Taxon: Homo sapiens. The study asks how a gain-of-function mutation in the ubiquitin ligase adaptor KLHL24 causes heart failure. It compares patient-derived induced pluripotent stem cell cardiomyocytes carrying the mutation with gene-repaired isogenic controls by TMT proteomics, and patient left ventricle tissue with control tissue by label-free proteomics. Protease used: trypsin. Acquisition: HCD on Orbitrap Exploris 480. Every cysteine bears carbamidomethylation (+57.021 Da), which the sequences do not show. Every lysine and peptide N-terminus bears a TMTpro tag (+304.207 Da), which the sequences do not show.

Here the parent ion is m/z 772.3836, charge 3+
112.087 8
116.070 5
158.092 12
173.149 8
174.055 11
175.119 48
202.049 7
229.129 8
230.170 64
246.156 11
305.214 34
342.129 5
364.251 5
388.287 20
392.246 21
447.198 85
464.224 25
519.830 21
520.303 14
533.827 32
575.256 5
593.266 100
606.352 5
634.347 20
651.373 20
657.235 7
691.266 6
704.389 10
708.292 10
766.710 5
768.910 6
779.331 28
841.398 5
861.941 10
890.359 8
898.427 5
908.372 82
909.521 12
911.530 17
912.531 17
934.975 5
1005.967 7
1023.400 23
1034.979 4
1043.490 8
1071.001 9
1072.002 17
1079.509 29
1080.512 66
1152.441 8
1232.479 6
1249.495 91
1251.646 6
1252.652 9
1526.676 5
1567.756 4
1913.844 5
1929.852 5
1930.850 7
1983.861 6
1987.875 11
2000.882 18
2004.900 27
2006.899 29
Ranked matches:
#1 SQNKPEDEADEW(+31.99)AR (prob. 0.90)
Formula: C85[13C]14H153N23[15N]4O36 | Calculated mass: 2314.1323 Da | Mass error: -1.4 ppm | Cleavages seen: 13 of 13 | Protein match: LIM domain-binding protein 3 (LDB3, O75112) | Location: 252-265 | Neutral mass: 2314.129 Da | Residues the ladder does not order: none
What each peak is: Imm-R-NH3 at 112.087 | y1-NH3 at 158.092 | y1 at 175.119 | y2-NH3 at 229.129 | y2 at 246.156 | cleaved tag at 305.214 | int. PED at 342.129 | a1 at 364.251 | b1 at 392.246 | y3-NH3 at 447.198 | y3 at 464.224 | b2 at 520.303 | b4^2 at 533.827 | y4-H2O at 575.256 | y4 at 593.266 | a3 at 606.352 | b3 at 634.347 | int. PEDEAD at 657.235 | y5-NH3 at 691.266 | b7^2 at 704.389 | y5 at 708.292 | precursor-NH3^3 at 766.710 | b8^2 at 768.910 | y6 at 779.331 | y11^2 at 841.398 | b10^2 at 861.941 | y7-H2O at 890.359 | y12^2 at 898.427 | y7 at 908.372 | y8 at 1023.400 | y9 at 1152.441 | y10 at 1249.495